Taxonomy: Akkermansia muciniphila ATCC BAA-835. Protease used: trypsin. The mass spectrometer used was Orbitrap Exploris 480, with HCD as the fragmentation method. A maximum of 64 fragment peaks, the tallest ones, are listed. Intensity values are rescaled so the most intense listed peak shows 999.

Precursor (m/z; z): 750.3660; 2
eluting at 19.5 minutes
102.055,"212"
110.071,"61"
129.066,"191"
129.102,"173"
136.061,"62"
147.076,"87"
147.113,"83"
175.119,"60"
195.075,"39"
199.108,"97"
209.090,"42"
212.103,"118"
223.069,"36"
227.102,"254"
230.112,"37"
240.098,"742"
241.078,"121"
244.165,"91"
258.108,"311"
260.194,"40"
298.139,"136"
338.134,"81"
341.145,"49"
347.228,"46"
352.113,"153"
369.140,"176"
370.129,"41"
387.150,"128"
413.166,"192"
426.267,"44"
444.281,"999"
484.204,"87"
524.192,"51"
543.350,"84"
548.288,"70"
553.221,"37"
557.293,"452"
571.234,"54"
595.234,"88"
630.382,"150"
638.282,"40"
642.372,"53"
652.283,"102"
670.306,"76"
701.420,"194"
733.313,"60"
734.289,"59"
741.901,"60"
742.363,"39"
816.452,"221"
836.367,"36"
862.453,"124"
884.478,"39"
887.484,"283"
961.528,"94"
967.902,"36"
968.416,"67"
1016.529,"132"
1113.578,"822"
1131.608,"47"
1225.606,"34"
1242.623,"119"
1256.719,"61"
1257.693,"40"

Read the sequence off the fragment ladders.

With m/z 750.3660 and charge 2+, the precursor has a neutral mass of 1498.717 Da.

y ions, from the C-terminus, starting at water plus a proton (19.018):
y1 147.113: +128.095 = K
y2 260.194: +113.081 = L/I
y3 347.228: +87.034 = S
y4 444.281: +97.053 = P
y5 543.350: +99.069 = V
y6 630.382: +87.032 = S
y7 701.420: +71.038 = A
y8 816.452: +115.032 = D
y9 887.484: +71.032 = A
y10 1016.529: +129.045 = E
y11 1113.578: +97.049 = P
y12 1242.623: +129.045 = E
Gap from the last y ion to MH+: 257.10 = a gap (could be A + W, or E + Q, in either order)

Reading from the N-terminal end, the b series starts at a proton (1.007):
b2 258.108: +257.101 = a gap (could be A + W, or E + Q, in either order)
b3 387.150: +129.042 = E
b4 484.204: +97.054 = P

Reading, N- to C-terminus: <257.101>EPEADASVPSLK (unresolved stretches are given as masses). Mass does not tell L from I, so L stands for either.

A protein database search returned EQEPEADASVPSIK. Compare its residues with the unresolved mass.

257.101 = EQ (calculated 257.101)
The whole peptide comes to 1498.715 Da, against 1498.717 measured.

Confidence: 99%
Matched peaks:
| m/z | ion |
|---|---|
| 102.06 | a1 |
| 129.10 | y1-H2O |
| 147.11 | y1 |
| 199.11 | internal EP-CO |
| 209.09 | internal EP-H2O |
| 227.10 | internal EP |
| 230.11 | a2 |
| 240.10 | b2-H2O |
| 258.11 | b2 |
| 260.19 | y2 |
| 298.14 | internal PEA |
| 347.23 | y3 |
| 369.14 | b3-H2O |
| 370.13 | b3-NH3 |
| 387.15 | b3 |
| 413.17 | internal PEAD |
| 426.27 | y4-H2O |
| 444.28 | y4 |
| 484.20 | b4 |
| 543.35 | y5 |
| 548.29 | y11-H2O^2 |
| 557.29 | y11^2 |
| 571.23 | internal PEADAS |
| 595.23 | b5-H2O |
| 630.38 | y6 |
| 701.42 | y7 |
| 816.45 | y8 |
| 887.48 | y9 |
| 1016.53 | y10 |
| 1113.58 | y11 |
| 1242.62 | y12 |